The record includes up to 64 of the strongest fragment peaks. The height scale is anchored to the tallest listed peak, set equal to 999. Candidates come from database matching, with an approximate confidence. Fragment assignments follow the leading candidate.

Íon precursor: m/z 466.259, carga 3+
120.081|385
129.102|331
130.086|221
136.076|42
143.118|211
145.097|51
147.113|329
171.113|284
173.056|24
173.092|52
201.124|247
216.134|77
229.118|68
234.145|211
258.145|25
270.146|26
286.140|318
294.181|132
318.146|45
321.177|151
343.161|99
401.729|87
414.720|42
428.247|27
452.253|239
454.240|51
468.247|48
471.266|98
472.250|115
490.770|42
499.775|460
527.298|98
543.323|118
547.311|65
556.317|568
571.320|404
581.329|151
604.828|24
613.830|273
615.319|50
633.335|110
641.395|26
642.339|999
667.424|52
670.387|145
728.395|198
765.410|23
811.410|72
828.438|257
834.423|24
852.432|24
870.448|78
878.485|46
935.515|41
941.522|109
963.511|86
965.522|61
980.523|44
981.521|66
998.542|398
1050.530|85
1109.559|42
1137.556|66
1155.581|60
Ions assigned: 147.113 -> y1 | 234.145 -> y2 | 321.177 -> y3 | 468.247 -> y4 | 615.319 -> y5 | 828.438 -> y7 | 414.720 -> y7 2+ | 941.522 -> y8 | 471.266 -> y8 2+ | 998.542 -> y9 | 499.775 -> y9 2+ | 556.317 -> y10 2+ | 613.830 -> y11 2+ | 642.339 -> y12 2+ | 171.113 -> b2 | 286.140 -> b3 | 129.102 -> y1-H2O | 130.086 -> y1-NH3 | 216.134 -> y2-H2O | 811.410 -> y7-NH3 | 980.523 -> y9-H2O | 981.521 -> y9-NH3 | 490.770 -> y9-H2O 2+ | 547.311 -> y10-H2O 2+ | 604.828 -> y11-H2O 2+ | 633.335 -> y12-H2O 2+ | 143.118 -> a2 | 258.145 -> a3 | 173.056 -> int. GD | 201.124 -> int. DL-CO | 229.118 -> int. DL | 343.161 -> int. GDLG | 120.081 -> imm(F)
Best match: LGDLGLGRFFSSK
Estimated probability: 99%
PTMs: none
Molecular formula: C64H101N17O18
Calculated mass: 1395.7510 Da
Share of listed intensity explained: 71%
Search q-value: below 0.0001
Precursor neutral mass: 1395.755 Da
Order not shown by the fragments: G7-R8
Further peaks fit a co-eluting peptide: DRVTVVFSTVFK, charge 3, m/z 466.60; its peaks: 294.181 -> y2 | 472.250 -> b4 | 571.320 -> b5 | 581.329 -> y5 | 670.387 -> b6 | 728.395 -> y6

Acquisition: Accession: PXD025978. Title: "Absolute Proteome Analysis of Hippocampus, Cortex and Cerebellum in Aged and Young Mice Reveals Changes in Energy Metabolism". This sample is of Mus musculus origin. The protein sample was treated with trypsin for digestion. Instrument: Q Exactive HF; fragmentation: HCD.